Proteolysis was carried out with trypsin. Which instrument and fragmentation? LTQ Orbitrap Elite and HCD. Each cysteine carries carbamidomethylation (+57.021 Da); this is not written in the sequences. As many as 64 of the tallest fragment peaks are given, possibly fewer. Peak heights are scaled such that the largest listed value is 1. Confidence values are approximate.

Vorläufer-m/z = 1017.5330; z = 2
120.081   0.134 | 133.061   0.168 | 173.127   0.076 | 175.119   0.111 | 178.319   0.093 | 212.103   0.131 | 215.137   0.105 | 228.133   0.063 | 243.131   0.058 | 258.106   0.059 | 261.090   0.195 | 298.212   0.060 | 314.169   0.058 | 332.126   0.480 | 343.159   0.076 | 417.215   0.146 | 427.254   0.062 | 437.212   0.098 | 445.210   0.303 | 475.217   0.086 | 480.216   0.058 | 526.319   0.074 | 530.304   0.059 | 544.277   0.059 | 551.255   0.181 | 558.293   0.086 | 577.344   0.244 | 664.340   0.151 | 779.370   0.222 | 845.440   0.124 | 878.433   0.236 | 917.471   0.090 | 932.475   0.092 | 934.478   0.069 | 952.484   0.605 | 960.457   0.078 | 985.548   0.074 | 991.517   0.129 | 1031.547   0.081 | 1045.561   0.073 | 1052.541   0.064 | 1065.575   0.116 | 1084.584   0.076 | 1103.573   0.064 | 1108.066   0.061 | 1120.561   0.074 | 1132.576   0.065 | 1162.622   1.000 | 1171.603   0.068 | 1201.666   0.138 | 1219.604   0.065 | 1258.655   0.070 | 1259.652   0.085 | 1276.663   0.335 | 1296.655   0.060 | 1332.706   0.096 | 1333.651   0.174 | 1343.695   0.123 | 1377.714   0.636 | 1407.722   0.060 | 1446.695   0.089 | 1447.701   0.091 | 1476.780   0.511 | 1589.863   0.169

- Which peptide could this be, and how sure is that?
  MEALIVTNPIPYDVGVFR
Confidence: 99%

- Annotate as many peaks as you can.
  175.119 y1+ +R, 577.344 y5+, 952.484 y8+ +PYD, 1065.575 y9+ +I, 1162.622 y10+ +P, 1276.663 y11+ +N, 1377.714 y12+ +T, 1476.780 y13+ +V, 1589.863 y14+ +I, 261.090 b2+ +ME, 332.126 b3+ +A, 445.210 b4+ +L, 558.293 b5+ +I, 934.478 y8-H2O+, 1258.655 y11-H2O+, 417.215 a4+, 212.103 int(NP), 298.212 int(ALI), 314.169 int(EAL), 427.254 int(EALI), 475.217 int(PYDV), 120.081 immonium F, 1259.652 y11-H2O+ isotope